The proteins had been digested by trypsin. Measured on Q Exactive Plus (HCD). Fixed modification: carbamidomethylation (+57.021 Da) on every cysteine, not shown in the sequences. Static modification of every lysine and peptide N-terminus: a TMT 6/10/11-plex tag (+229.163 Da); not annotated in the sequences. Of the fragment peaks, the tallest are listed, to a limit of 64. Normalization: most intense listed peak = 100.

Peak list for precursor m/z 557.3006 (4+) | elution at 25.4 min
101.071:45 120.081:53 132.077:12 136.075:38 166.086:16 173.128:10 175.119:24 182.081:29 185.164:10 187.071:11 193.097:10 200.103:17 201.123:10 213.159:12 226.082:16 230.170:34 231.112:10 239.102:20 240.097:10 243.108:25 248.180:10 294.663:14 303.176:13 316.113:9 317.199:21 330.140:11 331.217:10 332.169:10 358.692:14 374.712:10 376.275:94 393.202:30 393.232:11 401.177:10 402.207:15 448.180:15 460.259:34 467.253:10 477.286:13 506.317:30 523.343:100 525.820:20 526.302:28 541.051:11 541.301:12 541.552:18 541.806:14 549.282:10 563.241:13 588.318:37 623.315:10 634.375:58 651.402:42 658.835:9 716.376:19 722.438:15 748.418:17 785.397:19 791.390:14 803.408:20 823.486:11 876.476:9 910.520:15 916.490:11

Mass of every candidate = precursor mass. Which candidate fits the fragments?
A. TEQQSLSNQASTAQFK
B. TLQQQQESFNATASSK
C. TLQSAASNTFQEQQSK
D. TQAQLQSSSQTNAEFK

Which one? A, TEQQSLSNQASTAQFK.

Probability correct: 99%
Peaks accounted for: 376.275 [y(1)+]; 523.343 [y(2)+]; 651.402 [y(3)+]; 722.438 [y(4)+]; 823.486 [y(5)+]; 910.520 [y(6)+]; 331.217 [b(1)+]; 460.259 [b(2)+]; 588.318 [b(3)+]; 716.376 [b(4)+]; 803.408 [b(5)+]; 916.490 [b(6)+]; 506.317 [y(2)-NH3+]; 634.375 [y(3)-NH3+]; 785.397 [b(5)-H2O+]; 173.128 [int(SL-CO)]; 200.103 [int(QA)]; 201.123 [int(SL)]; 243.108 [int(NQ)]; 330.140 [int(SNQ)]; 401.177 [int(SNQA)]; 101.071 [immonium Q]; 120.081 [immonium F]; 230.170 [whole tag]